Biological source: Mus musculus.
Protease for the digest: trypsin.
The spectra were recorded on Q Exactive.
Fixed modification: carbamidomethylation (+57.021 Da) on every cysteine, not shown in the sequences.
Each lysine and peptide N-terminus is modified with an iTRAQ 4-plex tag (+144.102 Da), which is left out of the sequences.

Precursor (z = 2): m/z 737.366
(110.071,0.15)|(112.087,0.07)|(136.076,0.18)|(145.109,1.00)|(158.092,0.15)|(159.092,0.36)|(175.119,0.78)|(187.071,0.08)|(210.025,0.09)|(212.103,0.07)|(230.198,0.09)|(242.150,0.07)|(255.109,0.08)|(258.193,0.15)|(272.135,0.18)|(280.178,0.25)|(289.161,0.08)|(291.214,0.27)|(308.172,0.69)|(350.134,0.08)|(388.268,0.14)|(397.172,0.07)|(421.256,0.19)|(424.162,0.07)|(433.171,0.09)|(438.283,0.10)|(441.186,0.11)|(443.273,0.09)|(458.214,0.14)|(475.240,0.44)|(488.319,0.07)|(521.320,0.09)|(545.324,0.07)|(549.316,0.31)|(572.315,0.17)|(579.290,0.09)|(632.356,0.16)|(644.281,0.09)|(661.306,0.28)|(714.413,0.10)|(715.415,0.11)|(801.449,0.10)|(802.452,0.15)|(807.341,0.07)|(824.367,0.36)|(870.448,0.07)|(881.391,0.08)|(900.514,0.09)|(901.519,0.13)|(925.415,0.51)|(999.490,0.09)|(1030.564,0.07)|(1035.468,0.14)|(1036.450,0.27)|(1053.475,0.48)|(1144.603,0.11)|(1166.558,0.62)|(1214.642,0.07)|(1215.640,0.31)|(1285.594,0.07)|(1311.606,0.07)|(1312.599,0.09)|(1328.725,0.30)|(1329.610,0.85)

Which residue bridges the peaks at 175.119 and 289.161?
Here the gap is 114.042, a match for asparagine (N) with its residue mass of 114.043.

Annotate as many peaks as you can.
y1 at 175.119 | y2 at 289.161 | y3 at 475.240 | y5 at 661.306 | y6 at 824.367 | y7 at 925.415 | y8 at 1053.475 | y9 at 1166.558 | b1 at 308.172 | b2 at 421.256 | b3 at 549.316 | b6 at 870.448 | b7 at 999.490 | y1-NH3 at 158.092 | y2-NH3 at 272.135 | y3-NH3 at 458.214 | y5-NH3 at 644.281 | y6-NH3 at 807.341 | y8-H2O at 1035.468 | y8-NH3 at 1036.450 | b4-H2O at 632.356 | a1 at 280.178 | a3 at 521.320 | internal GE at 187.071 | internal LQ at 242.150 | internal YGE at 350.134 | immonium R-NH3 at 112.087 | immonium Y at 136.076 | immonium W at 159.092 | intact tag at 145.109

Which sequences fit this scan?
* YLQTYGEWNR: 0.99

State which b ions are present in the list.
b1, b2, b3, b6 and b7.

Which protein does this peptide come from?
WD repeat-containing protein 11 (Wdr11, Q8K1X1), residues 1081 to 1090.